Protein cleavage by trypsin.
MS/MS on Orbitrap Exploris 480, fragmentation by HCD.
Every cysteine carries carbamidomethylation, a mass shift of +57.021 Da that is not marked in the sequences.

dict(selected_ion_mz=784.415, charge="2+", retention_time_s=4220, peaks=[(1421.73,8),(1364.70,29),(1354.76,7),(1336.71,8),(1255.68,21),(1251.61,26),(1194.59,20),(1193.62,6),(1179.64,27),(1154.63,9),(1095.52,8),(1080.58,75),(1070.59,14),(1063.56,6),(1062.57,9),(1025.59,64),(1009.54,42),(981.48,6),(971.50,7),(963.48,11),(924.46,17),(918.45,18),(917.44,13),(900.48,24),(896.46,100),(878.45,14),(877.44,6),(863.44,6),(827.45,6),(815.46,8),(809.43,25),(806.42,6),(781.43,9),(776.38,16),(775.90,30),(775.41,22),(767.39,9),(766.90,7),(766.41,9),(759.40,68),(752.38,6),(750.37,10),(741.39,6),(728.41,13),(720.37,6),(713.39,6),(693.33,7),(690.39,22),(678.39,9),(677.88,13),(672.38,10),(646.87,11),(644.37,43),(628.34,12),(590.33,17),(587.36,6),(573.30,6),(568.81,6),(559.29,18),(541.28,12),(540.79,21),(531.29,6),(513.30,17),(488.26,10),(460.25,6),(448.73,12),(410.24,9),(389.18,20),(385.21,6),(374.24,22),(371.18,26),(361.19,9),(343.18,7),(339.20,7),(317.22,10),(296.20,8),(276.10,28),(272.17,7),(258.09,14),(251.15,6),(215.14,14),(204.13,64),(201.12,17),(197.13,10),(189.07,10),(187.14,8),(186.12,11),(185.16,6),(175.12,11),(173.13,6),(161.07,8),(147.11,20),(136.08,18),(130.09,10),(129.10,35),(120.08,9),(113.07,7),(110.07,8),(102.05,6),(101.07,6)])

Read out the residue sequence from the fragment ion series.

Precursor m/z = 784.415, charge = 2+, neutral mass = 1566.815 Da.

Beginning at water plus a proton (19.018), read the y ions from the C-terminus:
y1 147.11: +128.09 = K
y2 204.13: +57.02 = G
y3 317.22: +113.09 = L/I
y4 374.24: +57.02 = G
y(n) 644.37: +270.13 = maybe N + R; order not shown
y(n) 759.40: +115.03 = possibly D
y(n) 896.46: +137.06 = H
y(n) 1009.54: +113.08 = L/I
y(n) 1080.58: +71.04 = A
y(n) 1179.64: +99.06 = V
Step from the last y ion to MH+: 388.18 = an unassigned stretch

Series: b; read from: N-terminus; start: a proton (1.007):
b2 189.07: +188.06 = maybe G + M, or S + T; order not shown
b3 276.10: +87.03 = S
b4 389.18: +113.08 = L/I
b5 488.26: +99.08 = V
b6 559.29: +71.03 = A
b7 672.38: +113.09 = L/I
b8 809.43: +137.05 = H
b9 924.46: +115.03 = possibly D
b10 981.48: +57.02 = G
b(n) 1095.52: +114.04 = possibly N, or G + G
b(n) 1194.59: +99.07 = V
b(n) 1251.61: +57.02 = G
b(n) 1364.70: +113.09 = L/I
b(n) 1421.73: +57.03 = G
Delta (MH+ - H2O - last b): 128.08 = K

Together the steps give <gap 188.06>SLVALH<gap 115.03>G<gap 114.04>VGLGK, with each open stretch written as its mass. Leu and Ile weigh the same, so both are written L.

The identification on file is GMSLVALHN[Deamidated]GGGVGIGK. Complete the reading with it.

- GM: calculated 188.062, observed 188.06
- N[Deamidated]: calculated 115.027, observed 115.03
- GG: calculated 114.043, observed 114.04
The peptide's calculated mass is 1566.819 Da.

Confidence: probable, 95%
Assignments: y1 +K (147.11); y2 +G (204.13); y3 +I (317.22); y4 +G (374.24); y8 (644.37); y9 +N[Deamidated] (759.40); y10 +H (896.46); y10++ (448.73); y11 +L (1009.54); y12 +A (1080.58); y12++ (540.79); y13 +V (1179.64); y13++ (590.33); y14++ +L (646.87); y15++ +S (690.39); b2 +GM (189.07); b3 +S (276.10); b4 +L (389.18); b5 +V (488.26); b6 +A (559.29); b7 +L (672.38); b8 +H (809.43); b9 +N[Deamidated] (924.46); b10 +G (981.48); b12 +GG (1095.52); b13 +V (1194.59); b14 +G (1251.61); b15 +I (1364.70); b16 +G (1421.73); y1-H2O (129.10); y1-NH3 (130.09); y2-H2O (186.12); y12-NH3 (1063.56); b3-H2O (258.09); b4-H2O (371.18); b6-H2O (541.28); a2 (161.07); a4 (361.19); a6 (531.29); a8 (781.43); a15 (1336.71); precursor-H2O++ (775.41); precursor-NH3++ (775.90); internal SL-CO (173.13); internal SL (201.12); internal LH (251.15); imm. H (110.07)